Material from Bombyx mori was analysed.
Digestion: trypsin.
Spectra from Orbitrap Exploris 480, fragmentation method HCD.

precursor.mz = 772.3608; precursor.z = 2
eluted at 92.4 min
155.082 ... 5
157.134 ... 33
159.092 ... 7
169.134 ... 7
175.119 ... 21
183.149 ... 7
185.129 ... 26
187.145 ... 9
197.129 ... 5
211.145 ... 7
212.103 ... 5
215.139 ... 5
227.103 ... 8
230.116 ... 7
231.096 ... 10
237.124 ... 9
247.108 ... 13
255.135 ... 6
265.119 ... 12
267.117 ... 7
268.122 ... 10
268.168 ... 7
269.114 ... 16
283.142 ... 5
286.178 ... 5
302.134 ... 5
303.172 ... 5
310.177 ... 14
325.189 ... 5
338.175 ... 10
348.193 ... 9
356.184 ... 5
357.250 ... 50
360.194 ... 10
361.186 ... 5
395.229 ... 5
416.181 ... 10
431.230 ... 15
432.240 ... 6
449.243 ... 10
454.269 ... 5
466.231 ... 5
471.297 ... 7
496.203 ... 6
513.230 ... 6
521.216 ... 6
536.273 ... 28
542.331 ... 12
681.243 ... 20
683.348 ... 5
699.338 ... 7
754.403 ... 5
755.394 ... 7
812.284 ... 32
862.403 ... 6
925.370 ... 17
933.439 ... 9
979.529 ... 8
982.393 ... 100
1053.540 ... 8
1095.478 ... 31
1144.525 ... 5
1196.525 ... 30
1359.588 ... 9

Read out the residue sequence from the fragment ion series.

A precursor at m/z 772.3608 with charge 2+ means a neutral mass of 1542.707 Da.

The y series goes from the C-terminus, and its starting value is water plus a proton (19.018):
y1 175.119: +156.101 = R
y(n) 361.186: +186.067 = possibly W, or A + D, or E + G
y(n) 521.216: +160.030 = C(+57.02)
y(n) 681.243: +160.027 = C(+57.02)
y(n) 812.284: +131.041 = M
y(n) 925.370: +113.086 = L/I
y(n) 982.393: +57.023 = G
y(n) 1095.478: +113.085 = L/I
y(n) 1196.525: +101.047 = T
y(n) 1359.588: +163.063 = Y
Delta mass, final y ion to intact peptide (MH+): 184.13 = possibly A + L/I

b ladder, read from the N-terminal end, beginning with a proton (1.007):
b2 185.129: +184.122 = possibly A + L/I
b3 348.193: +163.064 = Y
b4 449.243: +101.050 = T

These steps get as far as <184.122>YTLGLMC[+57.0215]C[+57.0215]<186.067>R, leaving the gaps open. L stands for leucine or isoleucine, which have the same mass.

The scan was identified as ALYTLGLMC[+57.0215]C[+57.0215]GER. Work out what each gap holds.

AL accounts for the 184.122 gap (calc. 184.121).
GE accounts for the 186.067 gap (calc. 186.064).
Calculated mass 1542.699 Da; observed 1542.707 Da.

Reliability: 99%
Assignments: y8 982.393, a2 157.134, y6 812.284, y9 1095.478, y10 1196.525, b2 185.129, y1 175.119, y5 681.243, y7 925.370, b4-H2O 431.230, int YT-H2O 247.108, int YT 265.119, b4 449.243, y11 1359.588, int YT-CO 237.124, b3 348.193, int TL-CO 187.145, y4 521.216, y3 361.186, int TL-H2O 197.129, int TL 215.139